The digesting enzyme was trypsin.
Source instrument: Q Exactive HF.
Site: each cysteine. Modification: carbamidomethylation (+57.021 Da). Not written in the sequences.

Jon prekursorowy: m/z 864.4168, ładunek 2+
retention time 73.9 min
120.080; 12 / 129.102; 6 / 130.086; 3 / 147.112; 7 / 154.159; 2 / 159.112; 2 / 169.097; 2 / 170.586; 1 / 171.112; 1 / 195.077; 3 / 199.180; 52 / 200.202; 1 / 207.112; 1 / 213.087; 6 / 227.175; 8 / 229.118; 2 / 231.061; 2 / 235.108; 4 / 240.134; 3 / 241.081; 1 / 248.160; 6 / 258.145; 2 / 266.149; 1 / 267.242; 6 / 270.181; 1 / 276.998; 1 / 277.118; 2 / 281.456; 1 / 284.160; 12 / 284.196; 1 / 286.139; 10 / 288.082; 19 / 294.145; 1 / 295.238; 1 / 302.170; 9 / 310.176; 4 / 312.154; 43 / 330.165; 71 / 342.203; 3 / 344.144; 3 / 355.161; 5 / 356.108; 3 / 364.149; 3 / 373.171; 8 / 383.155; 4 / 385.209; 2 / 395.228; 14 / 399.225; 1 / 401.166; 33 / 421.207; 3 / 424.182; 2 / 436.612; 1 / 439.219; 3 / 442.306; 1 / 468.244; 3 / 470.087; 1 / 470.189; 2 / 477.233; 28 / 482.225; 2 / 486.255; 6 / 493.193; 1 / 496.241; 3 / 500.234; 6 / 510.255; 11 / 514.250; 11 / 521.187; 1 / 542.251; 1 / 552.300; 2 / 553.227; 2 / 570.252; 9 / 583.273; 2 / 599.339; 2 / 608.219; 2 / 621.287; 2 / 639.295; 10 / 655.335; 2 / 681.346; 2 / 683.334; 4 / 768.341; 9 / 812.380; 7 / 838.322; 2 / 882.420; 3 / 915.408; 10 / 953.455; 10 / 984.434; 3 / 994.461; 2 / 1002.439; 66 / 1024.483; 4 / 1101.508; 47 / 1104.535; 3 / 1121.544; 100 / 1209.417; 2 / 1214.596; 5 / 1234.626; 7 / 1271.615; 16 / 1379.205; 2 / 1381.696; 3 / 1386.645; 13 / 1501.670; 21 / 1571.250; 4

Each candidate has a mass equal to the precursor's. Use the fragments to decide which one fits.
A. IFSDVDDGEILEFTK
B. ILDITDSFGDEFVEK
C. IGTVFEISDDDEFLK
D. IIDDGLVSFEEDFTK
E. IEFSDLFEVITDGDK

Answer: D, IIDDGLVSFEEDFTK.

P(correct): 99%
Peak annotations: 147.112 y1; 248.160 y2; 395.228 y3; 510.255 y4; 639.295 y5; 768.341 y6; 915.408 y7; 1002.439 y8; 1101.508 y9; 1214.596 y10; 1271.615 y11; 1386.645 y12; 1501.670 y13; 227.175 b2; 342.203 b3; 514.250 b5; 129.102 y1-H2O; 130.086 y1-NH3; 621.287 y5-H2O; 984.434 y8-H2O; 542.251 y9-H2O++; 439.219 b4-H2O; 496.241 b5-H2O; 199.180 a2; 486.255 a5; 270.181 internal-GLV; 286.139 internal-DGL; 288.082 internal-DDG; 344.144 internal-IDD; 364.149 internal-SFE; 385.209 internal-DGLV; 401.166 internal-IDDG; 493.193 internal-SFEE; 521.187 internal-FEED; 120.080 Imm-F